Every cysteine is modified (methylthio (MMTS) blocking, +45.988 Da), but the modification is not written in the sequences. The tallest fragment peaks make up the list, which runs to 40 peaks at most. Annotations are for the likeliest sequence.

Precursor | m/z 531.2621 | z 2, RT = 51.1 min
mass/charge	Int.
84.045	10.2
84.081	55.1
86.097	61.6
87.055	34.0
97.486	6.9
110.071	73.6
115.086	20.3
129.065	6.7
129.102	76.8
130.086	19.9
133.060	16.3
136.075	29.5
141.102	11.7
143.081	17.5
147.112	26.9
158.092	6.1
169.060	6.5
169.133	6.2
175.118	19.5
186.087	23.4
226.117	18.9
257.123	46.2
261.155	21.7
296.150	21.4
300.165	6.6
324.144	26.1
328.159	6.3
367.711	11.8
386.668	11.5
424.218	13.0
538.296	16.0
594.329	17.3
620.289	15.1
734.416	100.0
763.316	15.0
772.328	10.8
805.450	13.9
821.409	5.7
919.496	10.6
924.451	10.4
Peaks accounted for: {"147.112": "y1 +K", "261.155": "y2 +N", "424.218": "y3 +Y", "924.451": "y7", "324.144": "b2 +HW", "129.102": "y1-H2O", "130.086": "y1-NH3", "620.289": "b5-H2O", "296.150": "a2", "84.081": "imm K-NH3", "86.097": "imm L/I", "87.055": "imm N", "110.071": "imm H", "136.075": "imm Y"}
First choice: HWNSIYNK
Confidence: almost certain, 99%
Modified residues: none
Chemical formula: C49H68N14O13
Bond coverage: 5 of 7
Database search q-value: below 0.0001
From protein: Peroxisomal protein 2 (PXP2, P47148)
Position in protein: 177-184
Organism: Saccharomyces cerevisiae
Precursor neutral mass: 1060.510 Da
Probably mixed in: AANAPVYVTR/2 at m/z 531.29, with b2 143.081, y1 175.118, b3 257.123, b4 328.159, y4 538.296, y6 734.416, y7 805.450, y8 919.496

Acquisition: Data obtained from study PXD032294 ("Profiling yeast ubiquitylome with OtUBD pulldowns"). Sample from Saccharomyces cerevisiae. Sample conditions: material: whole cell lysate, affinity pulldown eluate; medium: YPD; time: mid-exponential phase. The proteins had been digested by trypsin. Spectra from Q Exactive.